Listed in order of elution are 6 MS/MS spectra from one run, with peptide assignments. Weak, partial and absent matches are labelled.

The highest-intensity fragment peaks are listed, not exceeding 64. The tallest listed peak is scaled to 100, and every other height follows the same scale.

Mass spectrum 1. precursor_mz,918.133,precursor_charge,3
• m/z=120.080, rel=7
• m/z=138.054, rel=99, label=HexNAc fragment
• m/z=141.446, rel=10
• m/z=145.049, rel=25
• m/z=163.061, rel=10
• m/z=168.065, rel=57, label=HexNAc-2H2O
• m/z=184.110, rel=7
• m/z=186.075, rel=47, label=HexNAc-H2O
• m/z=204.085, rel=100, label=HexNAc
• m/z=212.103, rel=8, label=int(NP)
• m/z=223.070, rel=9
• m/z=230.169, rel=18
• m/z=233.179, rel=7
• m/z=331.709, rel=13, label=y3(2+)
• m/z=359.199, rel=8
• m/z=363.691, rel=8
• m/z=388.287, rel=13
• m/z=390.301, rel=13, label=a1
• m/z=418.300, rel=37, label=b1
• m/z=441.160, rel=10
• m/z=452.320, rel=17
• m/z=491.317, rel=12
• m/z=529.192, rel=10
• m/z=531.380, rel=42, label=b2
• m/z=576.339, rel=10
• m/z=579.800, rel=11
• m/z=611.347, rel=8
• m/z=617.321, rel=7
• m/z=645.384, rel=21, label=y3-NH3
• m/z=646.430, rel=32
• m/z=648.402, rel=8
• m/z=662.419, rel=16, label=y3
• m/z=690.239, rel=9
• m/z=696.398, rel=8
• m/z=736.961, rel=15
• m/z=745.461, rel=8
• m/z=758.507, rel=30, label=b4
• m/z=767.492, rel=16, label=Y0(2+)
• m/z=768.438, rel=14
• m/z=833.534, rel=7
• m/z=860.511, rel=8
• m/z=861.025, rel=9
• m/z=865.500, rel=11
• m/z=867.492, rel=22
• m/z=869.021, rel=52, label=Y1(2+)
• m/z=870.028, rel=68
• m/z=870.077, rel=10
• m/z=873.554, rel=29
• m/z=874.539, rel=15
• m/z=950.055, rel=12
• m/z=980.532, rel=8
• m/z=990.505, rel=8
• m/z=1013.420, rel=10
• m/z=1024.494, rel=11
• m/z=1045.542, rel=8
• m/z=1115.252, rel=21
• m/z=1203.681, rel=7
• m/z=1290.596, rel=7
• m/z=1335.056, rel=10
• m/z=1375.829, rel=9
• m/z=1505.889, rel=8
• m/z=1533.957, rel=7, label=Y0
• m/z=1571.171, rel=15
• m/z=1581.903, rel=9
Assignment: (tmtpro)-LLNINPN(HexNAc2Hex5)K(tmtpro) at M+2
ID confidence: 90%
Could also be: n/a

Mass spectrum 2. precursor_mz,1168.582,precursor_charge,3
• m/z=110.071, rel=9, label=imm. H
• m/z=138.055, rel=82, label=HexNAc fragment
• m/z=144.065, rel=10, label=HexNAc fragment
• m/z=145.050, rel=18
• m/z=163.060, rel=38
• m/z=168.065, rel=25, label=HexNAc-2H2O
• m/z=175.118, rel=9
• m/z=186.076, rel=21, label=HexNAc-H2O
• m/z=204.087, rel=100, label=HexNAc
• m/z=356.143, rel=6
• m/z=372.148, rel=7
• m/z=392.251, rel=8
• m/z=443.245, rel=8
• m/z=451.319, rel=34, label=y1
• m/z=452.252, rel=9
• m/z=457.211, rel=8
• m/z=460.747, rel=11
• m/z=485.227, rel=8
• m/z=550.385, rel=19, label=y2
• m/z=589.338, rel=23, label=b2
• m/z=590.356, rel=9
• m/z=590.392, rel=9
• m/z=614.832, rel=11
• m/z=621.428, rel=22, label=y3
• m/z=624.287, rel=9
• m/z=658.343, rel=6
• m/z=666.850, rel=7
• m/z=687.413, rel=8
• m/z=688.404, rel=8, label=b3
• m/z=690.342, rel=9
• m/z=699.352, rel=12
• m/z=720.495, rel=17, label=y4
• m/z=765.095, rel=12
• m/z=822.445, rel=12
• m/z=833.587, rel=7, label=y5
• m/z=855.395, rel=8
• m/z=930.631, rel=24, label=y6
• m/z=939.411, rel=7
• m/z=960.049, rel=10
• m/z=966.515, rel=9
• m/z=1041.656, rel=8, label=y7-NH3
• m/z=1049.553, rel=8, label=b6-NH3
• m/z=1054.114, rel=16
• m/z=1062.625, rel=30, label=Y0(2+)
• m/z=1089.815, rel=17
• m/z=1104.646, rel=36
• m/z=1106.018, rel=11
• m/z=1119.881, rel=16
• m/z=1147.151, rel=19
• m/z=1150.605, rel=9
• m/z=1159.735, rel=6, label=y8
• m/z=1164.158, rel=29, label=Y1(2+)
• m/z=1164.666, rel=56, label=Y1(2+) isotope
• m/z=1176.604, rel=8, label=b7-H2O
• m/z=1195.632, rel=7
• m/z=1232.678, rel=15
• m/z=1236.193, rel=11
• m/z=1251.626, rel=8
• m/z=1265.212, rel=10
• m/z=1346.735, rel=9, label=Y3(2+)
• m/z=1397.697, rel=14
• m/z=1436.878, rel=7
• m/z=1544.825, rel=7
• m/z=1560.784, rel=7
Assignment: (tmtpro)-FHVN(HexNAc2Hex6)YTQPLVAVK(tmtpro) at M+1
ID confidence: 90%
Could also be: n/a

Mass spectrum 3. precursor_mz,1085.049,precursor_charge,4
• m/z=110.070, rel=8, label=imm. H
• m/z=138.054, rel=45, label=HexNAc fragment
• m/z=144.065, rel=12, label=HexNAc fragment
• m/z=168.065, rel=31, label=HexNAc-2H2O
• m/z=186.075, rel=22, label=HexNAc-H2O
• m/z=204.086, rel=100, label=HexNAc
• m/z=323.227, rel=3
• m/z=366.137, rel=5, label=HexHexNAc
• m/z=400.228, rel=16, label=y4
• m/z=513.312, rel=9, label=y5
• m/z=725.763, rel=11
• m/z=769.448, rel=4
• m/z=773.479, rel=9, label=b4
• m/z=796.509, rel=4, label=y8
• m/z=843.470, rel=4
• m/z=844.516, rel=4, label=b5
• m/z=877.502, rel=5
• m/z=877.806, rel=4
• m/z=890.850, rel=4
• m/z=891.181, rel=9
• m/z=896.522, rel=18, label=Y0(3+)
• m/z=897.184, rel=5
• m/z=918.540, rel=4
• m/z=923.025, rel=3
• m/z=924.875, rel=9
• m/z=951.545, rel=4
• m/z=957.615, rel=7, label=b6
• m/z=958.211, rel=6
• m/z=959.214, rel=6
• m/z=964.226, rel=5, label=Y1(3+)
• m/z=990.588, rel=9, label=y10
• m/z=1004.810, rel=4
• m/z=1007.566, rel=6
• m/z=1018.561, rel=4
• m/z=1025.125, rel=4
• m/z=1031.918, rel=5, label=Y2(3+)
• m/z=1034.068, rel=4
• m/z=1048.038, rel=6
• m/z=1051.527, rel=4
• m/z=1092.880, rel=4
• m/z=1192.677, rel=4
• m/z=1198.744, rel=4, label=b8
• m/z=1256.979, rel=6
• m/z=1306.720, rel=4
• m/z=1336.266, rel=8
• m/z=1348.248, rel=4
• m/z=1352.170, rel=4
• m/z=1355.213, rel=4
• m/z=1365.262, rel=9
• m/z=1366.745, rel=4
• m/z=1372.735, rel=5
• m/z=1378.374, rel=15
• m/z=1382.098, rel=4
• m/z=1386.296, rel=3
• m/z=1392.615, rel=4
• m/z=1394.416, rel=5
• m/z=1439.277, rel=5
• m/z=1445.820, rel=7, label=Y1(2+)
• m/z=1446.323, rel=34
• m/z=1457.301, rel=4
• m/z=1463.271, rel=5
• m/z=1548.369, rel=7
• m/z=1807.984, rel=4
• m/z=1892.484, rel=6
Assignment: (tmtpro)-QLINALQINNTAVGHALVLPAGR with an N-glycan of about 1648 Da, composition not settled, taking the precursor as the M+2 isotope peak
ID confidence: 90%
Could also be: n/a

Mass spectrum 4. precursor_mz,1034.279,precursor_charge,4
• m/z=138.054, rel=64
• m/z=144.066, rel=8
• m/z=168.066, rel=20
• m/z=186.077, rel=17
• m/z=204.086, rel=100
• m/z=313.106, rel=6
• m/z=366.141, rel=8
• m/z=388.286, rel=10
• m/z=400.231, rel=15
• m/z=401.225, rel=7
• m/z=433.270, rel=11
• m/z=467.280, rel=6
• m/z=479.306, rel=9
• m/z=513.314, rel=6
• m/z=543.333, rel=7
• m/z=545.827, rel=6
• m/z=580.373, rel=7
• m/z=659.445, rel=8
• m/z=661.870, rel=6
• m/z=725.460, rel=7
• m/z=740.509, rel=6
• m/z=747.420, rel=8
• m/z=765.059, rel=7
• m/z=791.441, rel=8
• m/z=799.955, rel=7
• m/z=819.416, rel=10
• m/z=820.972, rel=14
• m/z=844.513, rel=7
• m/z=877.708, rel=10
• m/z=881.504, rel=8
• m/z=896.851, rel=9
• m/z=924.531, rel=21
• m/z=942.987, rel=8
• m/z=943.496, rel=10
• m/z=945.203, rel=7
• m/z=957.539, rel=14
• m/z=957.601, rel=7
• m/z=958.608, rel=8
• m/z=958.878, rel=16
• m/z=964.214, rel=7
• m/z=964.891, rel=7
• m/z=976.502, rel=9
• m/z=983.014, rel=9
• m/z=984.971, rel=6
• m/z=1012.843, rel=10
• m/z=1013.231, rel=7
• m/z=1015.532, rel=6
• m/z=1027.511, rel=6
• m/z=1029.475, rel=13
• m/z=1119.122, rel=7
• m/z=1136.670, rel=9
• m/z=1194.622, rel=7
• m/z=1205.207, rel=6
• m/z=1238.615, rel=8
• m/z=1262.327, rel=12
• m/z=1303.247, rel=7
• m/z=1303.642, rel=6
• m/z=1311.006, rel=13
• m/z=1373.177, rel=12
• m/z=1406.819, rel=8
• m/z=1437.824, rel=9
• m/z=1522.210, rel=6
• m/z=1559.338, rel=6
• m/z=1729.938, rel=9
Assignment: unassigned

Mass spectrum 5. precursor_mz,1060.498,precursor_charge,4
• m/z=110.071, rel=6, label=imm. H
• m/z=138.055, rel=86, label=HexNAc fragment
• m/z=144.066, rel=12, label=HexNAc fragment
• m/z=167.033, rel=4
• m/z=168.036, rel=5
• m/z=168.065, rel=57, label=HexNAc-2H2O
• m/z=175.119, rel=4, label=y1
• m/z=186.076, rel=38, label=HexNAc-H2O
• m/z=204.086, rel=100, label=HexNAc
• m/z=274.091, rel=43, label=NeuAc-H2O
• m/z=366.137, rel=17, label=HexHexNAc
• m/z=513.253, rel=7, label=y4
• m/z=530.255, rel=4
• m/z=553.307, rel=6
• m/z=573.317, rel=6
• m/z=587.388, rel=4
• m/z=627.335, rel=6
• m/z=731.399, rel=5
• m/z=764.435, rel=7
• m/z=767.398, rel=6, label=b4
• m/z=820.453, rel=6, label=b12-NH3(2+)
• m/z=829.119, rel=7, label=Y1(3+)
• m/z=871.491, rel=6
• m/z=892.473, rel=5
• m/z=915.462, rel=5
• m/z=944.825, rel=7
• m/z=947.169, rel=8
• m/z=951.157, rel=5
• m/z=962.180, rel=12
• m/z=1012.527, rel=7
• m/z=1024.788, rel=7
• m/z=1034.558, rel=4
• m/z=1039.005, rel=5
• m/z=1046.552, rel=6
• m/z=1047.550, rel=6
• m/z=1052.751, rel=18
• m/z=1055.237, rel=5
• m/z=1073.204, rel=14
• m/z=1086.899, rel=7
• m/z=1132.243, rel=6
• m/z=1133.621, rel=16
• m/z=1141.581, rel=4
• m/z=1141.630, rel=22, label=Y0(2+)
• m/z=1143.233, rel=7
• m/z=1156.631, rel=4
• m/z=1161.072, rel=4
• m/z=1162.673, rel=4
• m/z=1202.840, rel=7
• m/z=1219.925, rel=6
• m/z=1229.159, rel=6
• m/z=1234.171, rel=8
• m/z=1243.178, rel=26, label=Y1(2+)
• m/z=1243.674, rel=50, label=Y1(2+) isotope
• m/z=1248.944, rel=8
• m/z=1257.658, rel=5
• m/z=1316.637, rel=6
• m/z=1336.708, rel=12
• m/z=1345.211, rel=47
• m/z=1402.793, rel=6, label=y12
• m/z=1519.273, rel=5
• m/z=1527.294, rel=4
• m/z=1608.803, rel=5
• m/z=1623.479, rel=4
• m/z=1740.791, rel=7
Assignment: (tmtpro)-NSFN(HexNAc5Hex4NeuAc1)ISNLLVLHLSHNR at M+2
ID confidence: 90%
Could also be: n/a

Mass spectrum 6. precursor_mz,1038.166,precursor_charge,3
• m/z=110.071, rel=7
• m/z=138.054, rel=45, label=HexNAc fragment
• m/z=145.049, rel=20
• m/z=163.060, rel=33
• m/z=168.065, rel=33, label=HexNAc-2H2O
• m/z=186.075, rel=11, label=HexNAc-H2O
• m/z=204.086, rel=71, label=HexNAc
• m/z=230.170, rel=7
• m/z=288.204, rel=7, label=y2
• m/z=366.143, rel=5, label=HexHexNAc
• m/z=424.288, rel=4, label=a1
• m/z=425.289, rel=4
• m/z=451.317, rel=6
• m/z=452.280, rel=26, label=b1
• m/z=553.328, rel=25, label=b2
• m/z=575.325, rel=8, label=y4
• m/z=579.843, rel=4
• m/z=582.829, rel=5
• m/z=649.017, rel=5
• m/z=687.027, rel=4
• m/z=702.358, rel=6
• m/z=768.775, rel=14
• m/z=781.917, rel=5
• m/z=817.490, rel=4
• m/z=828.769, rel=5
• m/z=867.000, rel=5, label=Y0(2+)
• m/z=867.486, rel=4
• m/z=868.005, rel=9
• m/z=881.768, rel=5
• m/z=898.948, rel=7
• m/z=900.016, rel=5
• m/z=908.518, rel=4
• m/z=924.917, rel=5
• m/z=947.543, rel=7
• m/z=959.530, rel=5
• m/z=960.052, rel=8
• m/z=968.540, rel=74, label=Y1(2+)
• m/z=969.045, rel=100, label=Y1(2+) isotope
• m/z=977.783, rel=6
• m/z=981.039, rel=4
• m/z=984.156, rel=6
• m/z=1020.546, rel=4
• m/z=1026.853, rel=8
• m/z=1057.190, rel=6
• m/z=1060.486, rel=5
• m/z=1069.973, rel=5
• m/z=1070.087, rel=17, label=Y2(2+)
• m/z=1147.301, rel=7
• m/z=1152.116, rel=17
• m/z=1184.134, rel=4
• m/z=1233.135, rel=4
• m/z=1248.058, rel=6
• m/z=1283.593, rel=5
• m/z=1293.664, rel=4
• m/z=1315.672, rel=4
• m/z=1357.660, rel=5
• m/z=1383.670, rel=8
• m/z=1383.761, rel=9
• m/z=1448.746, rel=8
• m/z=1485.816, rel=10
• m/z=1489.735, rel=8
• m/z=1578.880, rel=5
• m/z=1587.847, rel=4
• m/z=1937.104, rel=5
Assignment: (tmtpro)-FTPPVVN(HexNAc2Hex6)VTWLR at M+1
ID confidence: 90%
Could also be: n/a

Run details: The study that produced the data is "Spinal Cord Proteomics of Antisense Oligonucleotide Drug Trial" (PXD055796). organism=Homo sapiens. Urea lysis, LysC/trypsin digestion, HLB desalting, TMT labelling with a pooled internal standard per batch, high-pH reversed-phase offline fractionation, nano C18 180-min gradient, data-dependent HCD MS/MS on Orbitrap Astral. The sample: run type: fraction series; material: spinal cord tissue; extract: high-pH reversed-phase peptide fraction; fraction: 25. The protease used was trypsin. Mass spectrometer Orbitrap Astral, fragmentation HCD.